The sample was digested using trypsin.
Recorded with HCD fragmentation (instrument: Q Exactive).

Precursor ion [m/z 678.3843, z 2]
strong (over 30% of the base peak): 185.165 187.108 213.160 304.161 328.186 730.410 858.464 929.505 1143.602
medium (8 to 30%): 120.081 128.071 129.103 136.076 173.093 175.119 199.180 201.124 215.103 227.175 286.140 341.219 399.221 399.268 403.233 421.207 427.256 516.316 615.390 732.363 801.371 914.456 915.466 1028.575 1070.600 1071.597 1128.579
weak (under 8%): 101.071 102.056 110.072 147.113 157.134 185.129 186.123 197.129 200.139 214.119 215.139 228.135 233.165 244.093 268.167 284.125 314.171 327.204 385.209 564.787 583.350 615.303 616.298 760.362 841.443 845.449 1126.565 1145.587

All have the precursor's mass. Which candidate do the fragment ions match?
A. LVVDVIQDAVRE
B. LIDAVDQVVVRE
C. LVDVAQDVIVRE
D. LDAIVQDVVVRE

The answer is C, LVDVAQDVIVRE. Totals of matched b and y ions: 6 for A, 3 for B, 11 for C and 2 for D.

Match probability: 0.99
Fragment matches: imm. Q 101.071, imm. E 102.056, a2 185.165, internal VD-CO 187.108, b2 213.160, internal VD 215.103, internal QD 244.093, internal DVA 286.140, y2 304.161, internal VDV 314.171, b3 328.186, internal VDVA 385.209, y3 403.233, b4 427.256, y4 516.316, y6 730.410, y7-NH3 841.443, y7 858.464, y8 929.505, y9 1028.575, y10-NH3 1126.565, y10 1143.602